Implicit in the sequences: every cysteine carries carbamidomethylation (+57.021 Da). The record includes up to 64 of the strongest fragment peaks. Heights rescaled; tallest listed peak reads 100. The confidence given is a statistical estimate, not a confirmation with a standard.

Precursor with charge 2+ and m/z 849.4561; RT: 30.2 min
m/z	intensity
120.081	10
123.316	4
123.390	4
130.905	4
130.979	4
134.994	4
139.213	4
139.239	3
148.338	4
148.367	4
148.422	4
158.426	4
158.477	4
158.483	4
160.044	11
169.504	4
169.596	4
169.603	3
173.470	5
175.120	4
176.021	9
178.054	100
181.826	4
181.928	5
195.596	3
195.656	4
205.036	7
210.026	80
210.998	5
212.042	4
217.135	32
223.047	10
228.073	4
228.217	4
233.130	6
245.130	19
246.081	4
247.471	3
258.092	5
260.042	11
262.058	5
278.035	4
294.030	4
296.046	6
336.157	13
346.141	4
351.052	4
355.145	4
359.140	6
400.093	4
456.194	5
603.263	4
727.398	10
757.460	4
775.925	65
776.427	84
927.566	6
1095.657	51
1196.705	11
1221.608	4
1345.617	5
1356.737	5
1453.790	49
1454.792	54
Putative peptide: FPPCTPAGIQELIVR, probability 99%
Modified residues: only the fixed ones | Monoisotopic mass: 1696.8971 Da | Mass error: +0.3 ppm | Explained intensity: 52% | Protein: Bifunctional protein FolD (folD, Q1Q648) | Protein positions: 140-154 | Observed mass: 1696.898 Da
Peak identities: 120.081 [immonium F] | 175.120 [y(1)] | 217.135 [a(2)] | 245.130 [b(2)] | 355.145 [int(PPC)] | 359.140 [int(PCT)] | 456.194 [int(PPCT)] | 603.263 [b(5)] | 727.398 [y(13)^2] | 757.460 [y(6)] | 775.925 [y(14)^2] | 776.427 [y(14)^2 isotope] | 927.566 [y(8)] | 1095.657 [y(10)] | 1196.705 [y(11)] | 1356.737 [y(12)] | 1453.790 [y(13)] | 1454.792 [y(13) isotope]

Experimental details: Source organism: Candidatus Kuenenia stuttgartensis. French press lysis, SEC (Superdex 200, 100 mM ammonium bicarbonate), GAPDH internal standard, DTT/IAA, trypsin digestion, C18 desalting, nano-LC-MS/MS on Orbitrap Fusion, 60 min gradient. Sample conditions: run type: fraction series; strain: CSTR1; material: cell extract; extract: size exclusion fraction F17 (0.5 mL); fraction: F17. Protease: trypsin. Tandem mass spectra were obtained on Orbitrap Fusion by means of HCD fragmentation.